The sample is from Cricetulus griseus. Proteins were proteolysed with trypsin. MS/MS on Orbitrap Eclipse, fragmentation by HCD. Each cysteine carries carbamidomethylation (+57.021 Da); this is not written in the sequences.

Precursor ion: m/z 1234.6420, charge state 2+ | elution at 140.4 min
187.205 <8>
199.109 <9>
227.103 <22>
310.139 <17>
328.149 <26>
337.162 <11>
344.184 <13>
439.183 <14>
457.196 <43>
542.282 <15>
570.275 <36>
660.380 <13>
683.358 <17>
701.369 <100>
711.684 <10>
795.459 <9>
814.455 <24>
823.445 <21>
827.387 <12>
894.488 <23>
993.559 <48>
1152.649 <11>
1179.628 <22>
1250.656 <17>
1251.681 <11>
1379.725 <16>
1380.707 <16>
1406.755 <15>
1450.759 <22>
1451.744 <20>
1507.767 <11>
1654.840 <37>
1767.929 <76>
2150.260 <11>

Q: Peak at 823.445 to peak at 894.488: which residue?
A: A difference of 71.043 is observed; it matches alanine (A), residue mass 71.037.

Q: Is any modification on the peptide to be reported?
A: Negative.

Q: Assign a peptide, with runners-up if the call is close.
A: GHAAPILYAVWAEAGFLPETELL
Assignment confidence: confident
Next best: -

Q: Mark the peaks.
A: PE-CO internal 199.109; PE internal 227.103; PET-H2O internal 310.139; PET internal 328.149; b4 337.162; TEL internal 344.184; PETE internal 457.196; PETEL internal 570.275; b7 660.380; y6-H2O 683.358; y6 701.369; y7 814.455; b8 823.445; b9 894.488; b10 993.559; b11 1179.628; b12 1250.656; b13 1379.725; b14 1450.759; b15 1507.767; b16 1654.840; b17 1767.929